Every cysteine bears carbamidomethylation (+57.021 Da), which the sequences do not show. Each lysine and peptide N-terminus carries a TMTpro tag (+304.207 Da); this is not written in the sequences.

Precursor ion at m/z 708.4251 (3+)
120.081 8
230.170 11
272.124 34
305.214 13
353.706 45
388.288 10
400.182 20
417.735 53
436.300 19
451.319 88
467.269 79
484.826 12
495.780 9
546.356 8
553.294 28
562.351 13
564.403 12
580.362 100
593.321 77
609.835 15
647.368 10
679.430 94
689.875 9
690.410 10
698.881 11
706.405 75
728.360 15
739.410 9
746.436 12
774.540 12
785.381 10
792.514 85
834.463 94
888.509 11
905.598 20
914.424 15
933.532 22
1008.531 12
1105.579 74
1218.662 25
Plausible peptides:
1) SSNIQVGDLIIVEK, probability 99%
Monoisotopic mass: 2122.2495 Da
Error: +1.9 ppm
Explained intensity: 65%
Bonds covered: 10 of 13
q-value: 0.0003
Protein: Probable phospholipid-transporting ATPase IIA (ATP9A, O75110)
Residues: 152-165
Taxon: Homo sapiens
Order not fixed by the main ion series: S1-N3, G7-D8
Labelled peaks:
120.081 8 ?
230.170 11 ?
272.124 34 internal-VGD
305.214 13 whole tag
353.706 45 ?
388.288 10 ?
400.182 20 internal-QVGD
417.735 53 ?
436.300 19 ?
451.319 88 y1
467.269 79 ?
484.826 12 ?
495.780 9 ?
546.356 8 ?
553.294 28 ?
562.351 13 y2-H2O
564.403 12 ?
580.362 100 y2
593.321 77 b3
609.835 15 ?
647.368 10 ?
679.430 94 y3
689.875 9 ?
690.410 10 ?
698.881 11 ?
706.405 75 b4
728.360 15 ?
739.410 9 ?
746.436 12 ?
774.540 12 ?
785.381 10 ?
792.514 85 y4
834.463 94 b5
888.509 11 ?
905.598 20 y5
914.424 15 ?
933.532 22 b6
1008.531 12 ?
1105.579 74 b8
1218.662 25 b9

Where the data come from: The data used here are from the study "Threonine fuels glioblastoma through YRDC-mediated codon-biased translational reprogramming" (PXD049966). The sample material stems from Homo sapiens. Sample details: strain: GSC456; material: glioblastoma stem cells; health: glioblastoma; fraction: 04. enzyme=trypsin. These are HCD spectra acquired on Orbitrap Fusion Lumos.